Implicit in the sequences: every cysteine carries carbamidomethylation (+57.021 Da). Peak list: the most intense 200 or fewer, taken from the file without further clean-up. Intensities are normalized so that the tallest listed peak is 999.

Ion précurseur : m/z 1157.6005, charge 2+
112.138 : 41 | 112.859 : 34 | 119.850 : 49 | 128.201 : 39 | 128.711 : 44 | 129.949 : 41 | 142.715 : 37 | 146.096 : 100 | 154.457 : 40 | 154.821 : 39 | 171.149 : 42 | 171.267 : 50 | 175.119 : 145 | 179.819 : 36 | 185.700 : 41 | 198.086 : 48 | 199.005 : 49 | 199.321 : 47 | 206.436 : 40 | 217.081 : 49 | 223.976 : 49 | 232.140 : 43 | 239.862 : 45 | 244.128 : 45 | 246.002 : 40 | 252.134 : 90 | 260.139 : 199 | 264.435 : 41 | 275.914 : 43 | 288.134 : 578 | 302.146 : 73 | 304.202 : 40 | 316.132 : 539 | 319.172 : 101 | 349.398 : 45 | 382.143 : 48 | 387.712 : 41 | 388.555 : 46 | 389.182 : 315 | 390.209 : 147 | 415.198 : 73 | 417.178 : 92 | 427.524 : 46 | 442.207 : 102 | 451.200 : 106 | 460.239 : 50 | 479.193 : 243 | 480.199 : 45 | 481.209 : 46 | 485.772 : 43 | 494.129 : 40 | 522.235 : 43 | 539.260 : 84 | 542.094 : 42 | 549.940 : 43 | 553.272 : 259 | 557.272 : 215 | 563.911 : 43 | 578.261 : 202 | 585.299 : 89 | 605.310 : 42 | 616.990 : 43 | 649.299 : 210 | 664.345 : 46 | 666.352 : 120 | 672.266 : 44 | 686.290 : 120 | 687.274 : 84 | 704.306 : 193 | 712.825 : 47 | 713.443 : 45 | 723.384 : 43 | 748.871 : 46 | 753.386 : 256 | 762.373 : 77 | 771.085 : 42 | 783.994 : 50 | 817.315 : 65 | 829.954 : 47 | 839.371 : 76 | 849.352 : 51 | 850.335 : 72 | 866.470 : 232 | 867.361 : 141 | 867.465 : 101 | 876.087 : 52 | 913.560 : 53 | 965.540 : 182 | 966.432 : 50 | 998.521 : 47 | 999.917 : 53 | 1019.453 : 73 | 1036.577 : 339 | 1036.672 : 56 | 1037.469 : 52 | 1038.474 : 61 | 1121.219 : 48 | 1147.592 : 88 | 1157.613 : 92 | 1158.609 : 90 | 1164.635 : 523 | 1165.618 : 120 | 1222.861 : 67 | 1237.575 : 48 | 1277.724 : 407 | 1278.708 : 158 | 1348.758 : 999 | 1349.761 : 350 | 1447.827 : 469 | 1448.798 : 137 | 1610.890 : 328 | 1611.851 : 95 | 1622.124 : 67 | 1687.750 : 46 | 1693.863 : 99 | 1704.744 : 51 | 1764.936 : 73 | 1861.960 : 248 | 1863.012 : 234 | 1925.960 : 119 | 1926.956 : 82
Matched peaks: 175.12: y1 | 232.14: y2 | 319.17: y3 | 390.21: y4 | 553.27: y5 | 666.35: y6 | 753.39: y7 | 866.47: y8 | 965.54: y9 | 1036.58: y10 | 1164.64: y11 | 1277.72: y12 | 1348.76: y13 | 1447.83: y14 | 1610.89: y15 | 704.31: b6 | 867.36: b7 | 966.43: b8 | 1037.47: b9 | 302.15: y3-NH3 | 686.29: b6-H2O | 687.27: b6-NH3 | 849.35: b7-H2O | 850.34: b7-NH3 | 1019.45: b9-H2O | 839.37: a7 | 867.47: y8 M+1 | 1038.47: b9 M+1 | 1349.76: y13 M+1
Sequence: [+42.0106]-FNTPAMYVAIQAVLSLYASGR
ID confidence: firm, 99%
Other candidates: none in contention
Modifications: acetylation on the N-terminus | Elemental formula: C106H164N26O30S | Calculated mass: 2313.1827 Da | Mass error: +1.6 ppm | Matched intensity: 44% | Cleavages seen: 15 of 20 | Observed mass: 2313.186 Da | Residues whose order the peaks leave open: F1-M6

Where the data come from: The material is from Homo sapiens. The sample: clinical group: histologically normal; time: adult; material: B cells; extract: SDS-PAGE gel protein fractionation; method: gel fractionation, LTQ Orbitrap Elite; fraction: 19. MS/MS fragmentation: HCD.